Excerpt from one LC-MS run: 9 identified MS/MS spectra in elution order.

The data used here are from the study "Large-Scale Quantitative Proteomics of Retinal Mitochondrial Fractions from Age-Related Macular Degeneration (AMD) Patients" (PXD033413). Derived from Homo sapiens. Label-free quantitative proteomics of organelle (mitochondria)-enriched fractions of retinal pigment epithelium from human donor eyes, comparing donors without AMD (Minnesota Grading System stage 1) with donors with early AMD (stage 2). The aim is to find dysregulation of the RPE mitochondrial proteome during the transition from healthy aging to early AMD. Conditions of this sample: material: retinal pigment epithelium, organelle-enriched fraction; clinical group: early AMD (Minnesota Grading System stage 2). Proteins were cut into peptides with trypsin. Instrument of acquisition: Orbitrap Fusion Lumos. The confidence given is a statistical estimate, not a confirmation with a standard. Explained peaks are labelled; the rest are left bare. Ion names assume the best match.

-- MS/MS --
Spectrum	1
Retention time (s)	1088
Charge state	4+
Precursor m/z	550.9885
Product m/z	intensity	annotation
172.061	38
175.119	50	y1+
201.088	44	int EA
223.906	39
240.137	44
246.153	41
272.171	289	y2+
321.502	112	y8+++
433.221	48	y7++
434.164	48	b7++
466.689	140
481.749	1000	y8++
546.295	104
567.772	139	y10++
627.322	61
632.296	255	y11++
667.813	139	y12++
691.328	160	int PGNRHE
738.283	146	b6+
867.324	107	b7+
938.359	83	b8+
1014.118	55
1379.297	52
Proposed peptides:
1. DNQHQDEAEGDPGNRHEPR [90%]

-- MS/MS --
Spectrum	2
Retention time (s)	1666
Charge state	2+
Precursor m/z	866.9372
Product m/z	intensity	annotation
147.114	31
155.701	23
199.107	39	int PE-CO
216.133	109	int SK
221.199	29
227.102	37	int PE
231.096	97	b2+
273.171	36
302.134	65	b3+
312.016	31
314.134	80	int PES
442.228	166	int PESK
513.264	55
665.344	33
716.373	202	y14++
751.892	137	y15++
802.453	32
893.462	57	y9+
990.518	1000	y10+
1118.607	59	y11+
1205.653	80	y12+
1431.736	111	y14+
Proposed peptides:
1. TEAPESKPGSSSSLSLR [90%]

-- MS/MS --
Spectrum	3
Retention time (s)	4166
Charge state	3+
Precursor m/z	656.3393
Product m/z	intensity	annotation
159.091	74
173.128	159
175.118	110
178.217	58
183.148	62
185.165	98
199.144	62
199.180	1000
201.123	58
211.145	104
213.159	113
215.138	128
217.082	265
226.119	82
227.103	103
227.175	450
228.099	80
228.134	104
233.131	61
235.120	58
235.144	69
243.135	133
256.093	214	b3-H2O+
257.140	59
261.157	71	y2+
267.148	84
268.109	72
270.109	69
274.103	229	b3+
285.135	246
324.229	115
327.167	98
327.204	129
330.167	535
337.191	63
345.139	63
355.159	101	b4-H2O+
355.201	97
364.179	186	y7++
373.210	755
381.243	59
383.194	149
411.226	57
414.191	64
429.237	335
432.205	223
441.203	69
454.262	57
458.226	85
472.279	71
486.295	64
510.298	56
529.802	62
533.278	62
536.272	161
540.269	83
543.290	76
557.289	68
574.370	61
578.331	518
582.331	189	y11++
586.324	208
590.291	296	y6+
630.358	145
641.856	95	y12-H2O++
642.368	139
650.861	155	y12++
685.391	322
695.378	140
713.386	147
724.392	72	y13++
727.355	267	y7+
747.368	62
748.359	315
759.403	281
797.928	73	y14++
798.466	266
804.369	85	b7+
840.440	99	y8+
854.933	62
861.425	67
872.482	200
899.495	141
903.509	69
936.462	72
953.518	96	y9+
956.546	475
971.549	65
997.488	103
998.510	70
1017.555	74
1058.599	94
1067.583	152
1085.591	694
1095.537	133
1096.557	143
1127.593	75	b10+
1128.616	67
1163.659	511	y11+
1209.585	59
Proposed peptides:
1. GDTVFFHPLLIHGSGQNK [99%]
Probably co-isolated: LLEGTIVNVPEK/2 at m/z 656.38, with b2+ 227.175, y3+ 373.210, y4+ 472.279, y5+ 586.324, y6+ 685.391, y9+ 956.546, y10+ 1085.591

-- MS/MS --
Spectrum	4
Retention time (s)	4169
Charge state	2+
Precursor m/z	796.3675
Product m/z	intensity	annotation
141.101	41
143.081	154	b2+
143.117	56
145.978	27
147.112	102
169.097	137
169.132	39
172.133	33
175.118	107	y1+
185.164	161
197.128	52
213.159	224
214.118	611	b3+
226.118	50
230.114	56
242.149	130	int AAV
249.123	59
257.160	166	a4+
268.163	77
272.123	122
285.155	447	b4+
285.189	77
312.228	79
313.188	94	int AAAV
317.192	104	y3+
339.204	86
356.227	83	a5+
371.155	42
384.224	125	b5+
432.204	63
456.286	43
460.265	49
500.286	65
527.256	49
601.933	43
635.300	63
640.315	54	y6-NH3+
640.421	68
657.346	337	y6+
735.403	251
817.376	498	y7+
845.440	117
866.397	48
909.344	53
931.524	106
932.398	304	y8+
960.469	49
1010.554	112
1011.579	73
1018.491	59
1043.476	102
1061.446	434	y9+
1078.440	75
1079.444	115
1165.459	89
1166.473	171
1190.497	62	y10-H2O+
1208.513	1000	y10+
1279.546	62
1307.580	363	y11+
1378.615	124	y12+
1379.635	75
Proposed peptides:
1. AAAAVFEDC[Carbamidomethyl]PGWAAR [99%]

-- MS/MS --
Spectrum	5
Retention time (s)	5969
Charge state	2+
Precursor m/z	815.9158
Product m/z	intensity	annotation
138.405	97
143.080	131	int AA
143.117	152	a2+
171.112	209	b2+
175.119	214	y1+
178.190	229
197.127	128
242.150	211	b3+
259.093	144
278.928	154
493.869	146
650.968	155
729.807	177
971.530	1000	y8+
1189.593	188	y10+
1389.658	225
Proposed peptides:
1. VAAAESMPLLLEC[Carbamidomethyl]AR [90%]

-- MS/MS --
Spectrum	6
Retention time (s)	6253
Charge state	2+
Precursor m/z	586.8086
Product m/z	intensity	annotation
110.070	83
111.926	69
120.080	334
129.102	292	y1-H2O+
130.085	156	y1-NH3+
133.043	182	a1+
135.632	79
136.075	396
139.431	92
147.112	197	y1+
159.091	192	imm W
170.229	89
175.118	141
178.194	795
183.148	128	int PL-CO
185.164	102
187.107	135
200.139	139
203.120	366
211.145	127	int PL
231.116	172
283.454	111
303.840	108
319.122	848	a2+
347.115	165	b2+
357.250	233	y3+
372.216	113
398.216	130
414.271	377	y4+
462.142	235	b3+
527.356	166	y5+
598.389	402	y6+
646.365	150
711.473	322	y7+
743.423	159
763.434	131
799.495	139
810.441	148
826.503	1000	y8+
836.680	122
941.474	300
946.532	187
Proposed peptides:
1. C[Carbamidomethyl]WDIALGPLK [99%]

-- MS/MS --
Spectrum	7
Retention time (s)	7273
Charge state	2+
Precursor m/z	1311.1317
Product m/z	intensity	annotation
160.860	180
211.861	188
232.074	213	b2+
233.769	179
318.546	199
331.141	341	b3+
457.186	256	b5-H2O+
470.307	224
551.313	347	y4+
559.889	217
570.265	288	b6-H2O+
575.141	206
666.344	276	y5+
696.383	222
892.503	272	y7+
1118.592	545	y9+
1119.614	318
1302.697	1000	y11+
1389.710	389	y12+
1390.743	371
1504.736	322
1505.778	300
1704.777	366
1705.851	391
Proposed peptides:
1. C[Carbamidomethyl]AVGSILSEGEESPSPELIDLYQK [90%]

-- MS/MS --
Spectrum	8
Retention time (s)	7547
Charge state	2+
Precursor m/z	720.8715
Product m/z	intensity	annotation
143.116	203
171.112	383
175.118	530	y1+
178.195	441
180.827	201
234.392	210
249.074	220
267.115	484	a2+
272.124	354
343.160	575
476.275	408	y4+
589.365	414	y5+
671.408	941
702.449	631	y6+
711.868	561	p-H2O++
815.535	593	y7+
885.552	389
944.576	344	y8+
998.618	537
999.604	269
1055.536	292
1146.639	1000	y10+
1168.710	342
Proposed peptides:
1. M[Oxidation]FSDEILLSLTR [99%]

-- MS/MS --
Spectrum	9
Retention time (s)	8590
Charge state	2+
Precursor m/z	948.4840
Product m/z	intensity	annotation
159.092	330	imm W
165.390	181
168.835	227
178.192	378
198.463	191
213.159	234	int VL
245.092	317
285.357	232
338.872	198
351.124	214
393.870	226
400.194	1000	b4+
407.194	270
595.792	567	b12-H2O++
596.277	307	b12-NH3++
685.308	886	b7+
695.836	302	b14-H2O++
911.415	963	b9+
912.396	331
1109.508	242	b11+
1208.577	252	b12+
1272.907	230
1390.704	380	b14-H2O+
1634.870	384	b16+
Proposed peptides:
1. RGADPGMPEPTVLSLLWG [90%]